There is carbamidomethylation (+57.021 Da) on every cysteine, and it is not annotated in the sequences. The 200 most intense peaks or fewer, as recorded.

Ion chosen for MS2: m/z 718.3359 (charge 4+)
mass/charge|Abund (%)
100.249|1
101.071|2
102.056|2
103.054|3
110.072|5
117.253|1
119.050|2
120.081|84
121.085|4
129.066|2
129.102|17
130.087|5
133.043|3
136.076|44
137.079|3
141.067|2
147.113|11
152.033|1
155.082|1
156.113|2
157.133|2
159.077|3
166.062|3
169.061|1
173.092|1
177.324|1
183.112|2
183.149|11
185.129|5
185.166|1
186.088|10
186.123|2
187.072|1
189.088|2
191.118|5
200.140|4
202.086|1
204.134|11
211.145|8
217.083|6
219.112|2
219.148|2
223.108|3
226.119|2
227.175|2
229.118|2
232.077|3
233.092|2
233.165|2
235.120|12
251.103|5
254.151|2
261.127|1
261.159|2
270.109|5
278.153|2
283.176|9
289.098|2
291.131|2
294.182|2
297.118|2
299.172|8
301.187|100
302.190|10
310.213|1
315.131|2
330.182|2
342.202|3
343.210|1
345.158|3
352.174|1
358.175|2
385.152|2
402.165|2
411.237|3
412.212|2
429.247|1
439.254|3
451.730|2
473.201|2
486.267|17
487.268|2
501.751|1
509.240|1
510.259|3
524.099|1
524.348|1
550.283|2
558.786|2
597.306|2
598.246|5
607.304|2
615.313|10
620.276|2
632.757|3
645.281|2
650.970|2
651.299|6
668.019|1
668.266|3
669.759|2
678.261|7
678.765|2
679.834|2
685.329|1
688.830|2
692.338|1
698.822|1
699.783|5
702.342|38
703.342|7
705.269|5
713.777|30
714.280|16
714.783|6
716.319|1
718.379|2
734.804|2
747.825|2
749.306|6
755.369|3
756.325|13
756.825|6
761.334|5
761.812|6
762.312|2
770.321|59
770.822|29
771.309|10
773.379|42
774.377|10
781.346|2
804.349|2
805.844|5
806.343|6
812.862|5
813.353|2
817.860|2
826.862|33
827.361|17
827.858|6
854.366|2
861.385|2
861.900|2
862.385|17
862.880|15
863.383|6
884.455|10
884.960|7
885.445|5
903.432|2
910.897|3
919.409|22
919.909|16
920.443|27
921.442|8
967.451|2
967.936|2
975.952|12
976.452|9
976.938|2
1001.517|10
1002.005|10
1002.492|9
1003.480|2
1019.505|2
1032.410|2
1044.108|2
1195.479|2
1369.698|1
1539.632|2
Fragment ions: 147.113: y1 +K; 204.134: y2 +G; 301.187: y3 +P; 429.247: y4 +Q; 486.267: y5 +G; 615.313: y6 +E; 702.342: y7 +S; 773.379: y8 +A; 920.443: y9 +F; 251.103: b2 +YS; 668.266: b5 +EKC; 1195.479: b9; 598.246: b9++; 678.261: b10++ +C; 713.777: b11++ +A; 1539.632: b12 +L; 770.321: b12++; 826.862: b13++ +L; 862.385: b14++ +A; 919.409: b15++ +N; 975.952: b16++ +L; 650.970: b16+++; 129.102: y1-H2O; 130.087: y1-NH3; 186.123: y2-H2O; 283.176: y3-H2O; 411.237: y4-H2O; 597.306: y6-H2O; 755.369: y8-H2O; 903.432: y9-NH3; 233.092: b2-H2O; 705.269: b11-NH3++; 761.812: b12-NH3++; 817.860: b13-H2O++; 910.897: b15-NH3++; 223.108: a2; 141.067: internal AS-H2O; 155.082: internal PG; 157.133: internal AL-CO; 159.077: internal AS; 169.061: internal EG-H2O; 185.129: internal AL; 186.088: internal AN; 187.072: internal EG; 189.088: internal SE-CO; 191.118: internal FA-CO; 217.083: internal SE; 219.112: internal FA; 226.119: internal QP; 227.175: internal LL; 232.077: internal CA; 233.165: internal LF-CO; 261.159: internal LF; 289.098: internal QC; 297.118: internal EGQ-H2O; 299.172: internal LAN; 315.131: internal EGQ; 345.158: internal CAL; 402.165: internal SEGQ; 101.071: immonium Q; 102.056: immonium E; 110.072: immonium H; 120.081: immonium F; 133.043: immonium C(cam); 136.076: immonium Y; 121.085: immonium F isotope; 137.079: immonium Y isotope; 302.190: y3 isotope; 487.268: y5 isotope; 678.765: b10++ isotope; 703.342: y7 isotope; 714.280: b11++ isotope; 714.783: b11++ 2nd isotope; 762.312: b12-NH3++ isotope; 770.822: b12++ isotope; 774.377: y8 isotope; 827.361: b13++ isotope; 827.858: b13++ 2nd isotope; 862.880: b14++ isotope; 863.383: b14++ 2nd isotope; 919.909: b15++ isotope; 921.442: y9 isotope; 976.452: b16++ isotope
Peptide: YSEKCHDFQCALLANLFASEGQPGK
P(correct): 99%
Mods: only the fixed ones | Elemental formula: C125H188N34O40S2 | Calculated mass: 2869.3163 Da | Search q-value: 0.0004 | Measured neutral mass: 2869.314 Da

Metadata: The sample originates from Homo sapiens. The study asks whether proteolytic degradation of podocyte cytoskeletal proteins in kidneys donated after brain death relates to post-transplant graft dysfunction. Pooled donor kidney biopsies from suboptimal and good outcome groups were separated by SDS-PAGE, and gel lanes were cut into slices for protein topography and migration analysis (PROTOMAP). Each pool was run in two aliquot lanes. Sample details: run type: fraction series; material: kidney cortex biopsy, pooled; fraction: gel slice 16. Digested with trypsin. Acquisition instrument: Q Exactive HF.